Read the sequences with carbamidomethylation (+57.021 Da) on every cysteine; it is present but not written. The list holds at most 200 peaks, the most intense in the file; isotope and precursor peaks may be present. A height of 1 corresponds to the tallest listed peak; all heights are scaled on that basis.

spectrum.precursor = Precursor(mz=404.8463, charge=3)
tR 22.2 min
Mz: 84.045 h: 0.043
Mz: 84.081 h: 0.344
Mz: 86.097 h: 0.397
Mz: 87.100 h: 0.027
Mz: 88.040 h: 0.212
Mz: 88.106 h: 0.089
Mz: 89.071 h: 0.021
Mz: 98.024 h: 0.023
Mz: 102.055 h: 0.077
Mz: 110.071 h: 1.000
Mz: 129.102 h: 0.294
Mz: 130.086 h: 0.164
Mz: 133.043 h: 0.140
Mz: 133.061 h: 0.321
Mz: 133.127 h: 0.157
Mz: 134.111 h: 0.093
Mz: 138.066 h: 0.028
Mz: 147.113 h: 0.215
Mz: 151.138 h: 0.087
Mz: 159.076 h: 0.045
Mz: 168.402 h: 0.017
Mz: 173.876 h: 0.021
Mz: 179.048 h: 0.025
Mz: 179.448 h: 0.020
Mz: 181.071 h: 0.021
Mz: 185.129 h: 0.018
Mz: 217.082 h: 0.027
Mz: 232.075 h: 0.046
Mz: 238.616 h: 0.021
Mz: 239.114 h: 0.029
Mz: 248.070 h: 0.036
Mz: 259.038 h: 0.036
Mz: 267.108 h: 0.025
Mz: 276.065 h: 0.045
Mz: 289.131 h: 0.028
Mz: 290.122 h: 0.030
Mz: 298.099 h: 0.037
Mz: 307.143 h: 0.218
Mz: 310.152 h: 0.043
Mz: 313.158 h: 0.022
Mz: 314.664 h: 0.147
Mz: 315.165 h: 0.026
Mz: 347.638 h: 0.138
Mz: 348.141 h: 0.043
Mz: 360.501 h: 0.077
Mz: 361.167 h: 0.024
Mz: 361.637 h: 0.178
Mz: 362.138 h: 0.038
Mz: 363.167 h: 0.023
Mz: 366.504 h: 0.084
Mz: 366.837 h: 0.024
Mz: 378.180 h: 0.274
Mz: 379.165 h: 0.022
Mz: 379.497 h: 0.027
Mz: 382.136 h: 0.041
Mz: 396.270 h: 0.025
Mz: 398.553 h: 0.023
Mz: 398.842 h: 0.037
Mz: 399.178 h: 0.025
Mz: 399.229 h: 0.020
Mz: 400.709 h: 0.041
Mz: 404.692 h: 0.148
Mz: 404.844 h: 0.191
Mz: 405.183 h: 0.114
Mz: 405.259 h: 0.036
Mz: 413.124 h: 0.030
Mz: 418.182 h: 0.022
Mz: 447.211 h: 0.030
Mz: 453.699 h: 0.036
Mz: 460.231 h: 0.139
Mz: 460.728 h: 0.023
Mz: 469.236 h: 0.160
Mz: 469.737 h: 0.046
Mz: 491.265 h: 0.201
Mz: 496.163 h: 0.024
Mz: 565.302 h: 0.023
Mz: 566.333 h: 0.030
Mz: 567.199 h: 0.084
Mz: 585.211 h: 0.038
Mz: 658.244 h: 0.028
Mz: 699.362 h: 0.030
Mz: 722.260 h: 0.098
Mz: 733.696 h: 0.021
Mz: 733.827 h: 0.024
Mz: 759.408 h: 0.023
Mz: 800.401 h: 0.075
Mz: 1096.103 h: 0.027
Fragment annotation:
- 147.113: y1
- 307.143: y2
- 378.180: y3
- 491.265: y4
- 314.664: y5^2+
- 699.362: y6
- 800.401: y7
- 400.709: y7^2+
- 469.236: y8^2+
- 313.158: y8^3+
- 366.504: y9^3+
- 276.065: b2
- 413.124: b3
- 585.211: b5
- 722.260: b6
- 361.637: b6^2+
- 418.182: b7^2+
- 453.699: b8^2+
- 129.102: y1-H2O
- 130.086: y1-NH3
- 289.131: y2-H2O
- 290.122: y2-NH3
- 460.231: y8-H2O^2+
- 496.163: b4-H2O
- 567.199: b5-H2O
- 88.040: a1
- 248.070: a2
- 398.842: parent-H2O^3+
- 404.844: parent^3+
- 185.129: int. IA
- 232.075: int. AC
- 239.114: int. HT
- 298.099: int. CH
- 310.152: int. HTA
- 447.211: int. HTAH
- 84.081: immonium K-NH3
- 86.097: immonium L/I
- 110.071: immonium H
- 133.043: immonium C(cam)
- 87.100: immonium L/I M+1
- 315.165: y5^2+ M+1
- 362.138: b6^2+ M+1
- 366.837: y9^3+ M+1
- 399.178: parent-H2O^3+ M+1
- 469.737: y8^2+ M+1
Proposed sequence: DCHTAHIACK [0.99]
Molecular formula: C48H77N17O16S2; Calculated mass: 1211.5176 Da; Error: -0.4 ppm; Cleavages seen: 9 of 9

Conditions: The sample is from Homo sapiens. For these spectra the fragmentation method was HCD.